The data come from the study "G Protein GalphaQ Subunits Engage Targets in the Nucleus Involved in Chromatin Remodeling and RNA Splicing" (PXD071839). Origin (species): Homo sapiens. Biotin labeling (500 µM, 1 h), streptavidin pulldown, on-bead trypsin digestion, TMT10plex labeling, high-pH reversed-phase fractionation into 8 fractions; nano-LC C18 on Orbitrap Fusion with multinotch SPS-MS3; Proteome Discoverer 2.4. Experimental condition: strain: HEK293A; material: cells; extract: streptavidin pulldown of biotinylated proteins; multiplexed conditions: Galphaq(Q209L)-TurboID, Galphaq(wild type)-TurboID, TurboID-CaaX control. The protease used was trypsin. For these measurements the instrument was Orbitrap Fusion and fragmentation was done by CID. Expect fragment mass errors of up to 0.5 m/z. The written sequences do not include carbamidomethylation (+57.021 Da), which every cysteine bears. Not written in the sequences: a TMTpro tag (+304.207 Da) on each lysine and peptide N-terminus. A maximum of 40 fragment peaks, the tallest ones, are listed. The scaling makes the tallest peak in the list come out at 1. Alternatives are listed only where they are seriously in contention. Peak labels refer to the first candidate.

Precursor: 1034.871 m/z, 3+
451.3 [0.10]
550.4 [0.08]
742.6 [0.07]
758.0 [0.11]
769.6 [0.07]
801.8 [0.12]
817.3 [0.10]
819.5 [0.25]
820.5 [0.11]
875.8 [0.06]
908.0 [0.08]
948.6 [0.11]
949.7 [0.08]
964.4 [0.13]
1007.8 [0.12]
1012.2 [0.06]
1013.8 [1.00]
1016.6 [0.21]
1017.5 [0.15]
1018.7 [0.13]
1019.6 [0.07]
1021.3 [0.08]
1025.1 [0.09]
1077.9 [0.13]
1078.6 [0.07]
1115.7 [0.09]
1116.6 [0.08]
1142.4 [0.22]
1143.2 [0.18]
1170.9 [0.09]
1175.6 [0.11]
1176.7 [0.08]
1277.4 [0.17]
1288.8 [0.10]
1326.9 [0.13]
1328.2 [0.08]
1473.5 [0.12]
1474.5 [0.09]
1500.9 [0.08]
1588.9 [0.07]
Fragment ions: nothing assigned
Proposed peptides: no confident match
Measured neutral mass: 3101.591 Da